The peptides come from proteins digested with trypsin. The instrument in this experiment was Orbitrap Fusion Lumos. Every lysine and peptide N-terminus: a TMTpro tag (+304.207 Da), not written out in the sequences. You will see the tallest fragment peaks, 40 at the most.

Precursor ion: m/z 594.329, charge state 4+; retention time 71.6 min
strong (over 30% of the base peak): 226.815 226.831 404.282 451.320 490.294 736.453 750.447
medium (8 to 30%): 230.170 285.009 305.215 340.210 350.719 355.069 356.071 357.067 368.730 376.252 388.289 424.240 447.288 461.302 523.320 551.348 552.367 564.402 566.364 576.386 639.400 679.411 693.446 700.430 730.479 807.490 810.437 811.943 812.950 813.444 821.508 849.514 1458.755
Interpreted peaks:
451.320	y1
552.367	y2
639.400	y3
736.453	y4
368.730	y4 2+
807.490	y5
404.282	b1
551.348	b2
679.411	b3
750.447	b4
849.514	b5
305.215	whole tag
Proposed peptide: VFQAVQNTDLM[Oxidation]APSTK - 0.90; else VFQAVQNTDLMSPSTK - 0.10
The fragments do not clearly separate these candidates.
Intensity explained: 44% | Cleavages seen: 10 of 15 | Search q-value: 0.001 | Protein: Type 2 DNA topoisomerase 6 subunit B (top6B, Q6MJB6) | Organism: Bdellovibrio bacteriovorus | Precursor neutral mass: 2373.287 Da